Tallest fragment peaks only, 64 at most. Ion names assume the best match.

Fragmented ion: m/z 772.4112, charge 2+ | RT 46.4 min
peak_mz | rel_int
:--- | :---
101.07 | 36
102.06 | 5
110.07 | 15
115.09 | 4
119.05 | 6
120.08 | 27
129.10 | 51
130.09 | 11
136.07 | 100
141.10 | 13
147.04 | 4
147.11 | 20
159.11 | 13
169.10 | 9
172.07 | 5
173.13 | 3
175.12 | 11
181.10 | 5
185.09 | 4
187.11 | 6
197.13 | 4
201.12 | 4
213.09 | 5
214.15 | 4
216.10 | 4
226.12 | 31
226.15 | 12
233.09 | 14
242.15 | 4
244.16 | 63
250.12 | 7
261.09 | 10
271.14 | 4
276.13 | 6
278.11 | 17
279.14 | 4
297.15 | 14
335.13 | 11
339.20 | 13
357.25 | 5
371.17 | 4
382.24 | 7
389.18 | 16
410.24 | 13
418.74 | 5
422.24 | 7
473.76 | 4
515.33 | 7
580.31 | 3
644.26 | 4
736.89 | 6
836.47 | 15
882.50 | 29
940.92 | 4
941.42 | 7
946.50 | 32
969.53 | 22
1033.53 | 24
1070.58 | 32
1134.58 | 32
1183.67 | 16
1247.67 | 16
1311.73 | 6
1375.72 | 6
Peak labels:
y1 +R 175.12
y8 946.50
y8++ 473.76
y9 +S 1033.53
y10 +T 1134.58
y11 +L 1247.67
y12 +Q 1375.72
y13++ +P 736.89
b2 +AP 169.10
b3 +Q 297.15
b4 +L 410.24
y8-CH4SO 882.50
y9-CH4SO 969.53
y10-CH4SO 1070.58
y11-CH4SO 1183.67
y12-CH4SO 1311.73
b3-H2O 279.14
b6-H2O 580.31
a2 141.10
a4 382.24
int PQL 339.20
imm(Q) 101.07
imm(E) 102.06
Interpretation: APQLTSPELM(ox)ALTR [99%]
Formula: C66H114N18O22S | Matched intensity: 39% | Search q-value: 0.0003 | Measured neutral mass: 1542.808 Da | Residues the ladder does not order: P7-T13

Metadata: Protease: trypsin. Instrument | Q Exactive HF-X.